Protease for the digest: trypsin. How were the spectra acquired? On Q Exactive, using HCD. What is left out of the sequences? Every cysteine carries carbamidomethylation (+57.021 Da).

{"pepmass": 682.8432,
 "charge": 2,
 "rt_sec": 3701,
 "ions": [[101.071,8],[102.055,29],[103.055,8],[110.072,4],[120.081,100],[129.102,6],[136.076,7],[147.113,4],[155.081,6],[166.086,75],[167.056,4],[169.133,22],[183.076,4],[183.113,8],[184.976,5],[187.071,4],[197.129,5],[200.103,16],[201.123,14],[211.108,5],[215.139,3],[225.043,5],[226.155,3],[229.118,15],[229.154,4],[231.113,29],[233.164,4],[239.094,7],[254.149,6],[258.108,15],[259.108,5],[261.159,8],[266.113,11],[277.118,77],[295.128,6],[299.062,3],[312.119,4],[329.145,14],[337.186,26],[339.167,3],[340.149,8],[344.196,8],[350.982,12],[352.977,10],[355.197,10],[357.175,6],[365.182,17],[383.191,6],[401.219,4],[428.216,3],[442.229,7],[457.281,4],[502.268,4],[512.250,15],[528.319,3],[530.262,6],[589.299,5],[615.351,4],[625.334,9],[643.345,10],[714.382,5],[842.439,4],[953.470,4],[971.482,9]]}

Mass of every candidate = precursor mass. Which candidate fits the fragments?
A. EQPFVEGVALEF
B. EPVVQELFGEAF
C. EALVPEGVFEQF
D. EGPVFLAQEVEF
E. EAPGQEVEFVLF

It's D: EGPVFLAQEVEF. Matched b and y ions by option: 3 for A, 1 for B, 1 for C, 9 for D and 1 for E.

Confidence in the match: 99%
Fragment assignments:
120.081 → imm(F)
277.118 → y2-H2O
166.086 → y1
102.055 → a1
169.133 → int PV-CO
365.182 → b4-H2O
200.103 → int AQ
229.118 → int EV
258.108 → int QE
512.250 → b5-H2O
201.123 → int EV-CO
329.145 → int AQE
266.113 → b3-H2O
643.345 → b6
355.197 → a4
625.334 → b6-H2O
971.482 → b9
101.071 → imm(Q)
261.159 → int FL
344.196 → int PVF
442.229 → int LAQE
295.128 → y2
383.191 → b4
357.175 → int QEV
155.081 → int GP
530.262 → b5
254.149 → int GPV
211.108 → int EV-H2O
197.129 → int PV
714.382 → b7
502.268 → a5
842.439 → b8
233.164 → int FL-CO
457.281 → int PVFL
953.470 → b9-H2O
401.219 → int GPVF
187.071 → b2
615.351 → a6
528.319 → int PVFLA
339.167 → int QEV-H2O
428.216 → int AQEV